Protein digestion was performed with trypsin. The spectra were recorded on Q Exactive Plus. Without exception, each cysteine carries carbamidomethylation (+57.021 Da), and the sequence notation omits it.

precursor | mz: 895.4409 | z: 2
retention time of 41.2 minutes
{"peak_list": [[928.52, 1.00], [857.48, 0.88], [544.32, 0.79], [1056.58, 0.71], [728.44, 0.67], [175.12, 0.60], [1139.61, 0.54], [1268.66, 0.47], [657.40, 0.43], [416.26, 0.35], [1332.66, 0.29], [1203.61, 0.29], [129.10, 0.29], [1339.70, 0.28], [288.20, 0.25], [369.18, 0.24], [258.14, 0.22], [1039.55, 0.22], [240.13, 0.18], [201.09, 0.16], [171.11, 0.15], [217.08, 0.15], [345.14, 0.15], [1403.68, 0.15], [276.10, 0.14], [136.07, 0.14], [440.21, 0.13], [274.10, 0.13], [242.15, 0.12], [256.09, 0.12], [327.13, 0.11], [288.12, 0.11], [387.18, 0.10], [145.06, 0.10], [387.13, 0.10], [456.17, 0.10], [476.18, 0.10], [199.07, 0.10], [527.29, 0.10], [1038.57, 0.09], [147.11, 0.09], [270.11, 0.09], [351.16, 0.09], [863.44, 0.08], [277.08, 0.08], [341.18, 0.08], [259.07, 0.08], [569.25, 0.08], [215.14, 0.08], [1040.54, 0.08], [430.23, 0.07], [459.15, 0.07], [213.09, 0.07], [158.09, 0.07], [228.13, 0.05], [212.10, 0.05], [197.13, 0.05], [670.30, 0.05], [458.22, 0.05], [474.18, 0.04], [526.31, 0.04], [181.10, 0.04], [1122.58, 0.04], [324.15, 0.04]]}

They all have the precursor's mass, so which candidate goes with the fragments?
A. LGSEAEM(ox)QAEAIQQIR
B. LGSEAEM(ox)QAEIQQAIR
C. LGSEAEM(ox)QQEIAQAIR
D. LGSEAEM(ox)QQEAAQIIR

LGSEAEM(ox)QAEAIQQIR, candidate A. Matched b and y ions per candidate: 16 for A, 13 for B, 11 for C and 11 for D.

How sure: confident
Peaks accounted for:
928.52 → y8
857.48 → y7
544.32 → y4
1056.58 → y9
728.44 → y6
175.12 → y1
1139.61 → y10-CH4SO
1268.66 → y11-CH4SO
657.40 → y5
416.26 → y3
1332.66 → y11
1203.61 → y10
1339.70 → y12-CH4SO
288.20 → y2
369.18 → b4-H2O
258.14 → b3
1039.55 → y9-NH3
240.13 → b3-H2O
201.09 → int. EA
171.11 → b2
217.08 → int. SE
345.14 → int. GSEA
1403.68 → y12
276.10 → int. M(ox)Q
440.21 → b5-H2O
274.10 → int. GSE
242.15 → int. IQ
256.09 → int. GSE-H2O
288.12 → int. SEA
387.18 → b4
145.06 → int. GS
476.18 → int. AEM(ox)Q
199.07 → int. SE-H2O
527.29 → y4-NH3
1038.57 → y9-H2O
270.11 → int. SEA-H2O
863.44 → precursor-CH4SO^2
277.08 → int. EM(ox)
259.07 → int. EM(ox)-H2O
430.23 → a5
158.09 → y1-NH3
670.30 → b7-CH4SO
458.22 → b5
526.31 → y4-H2O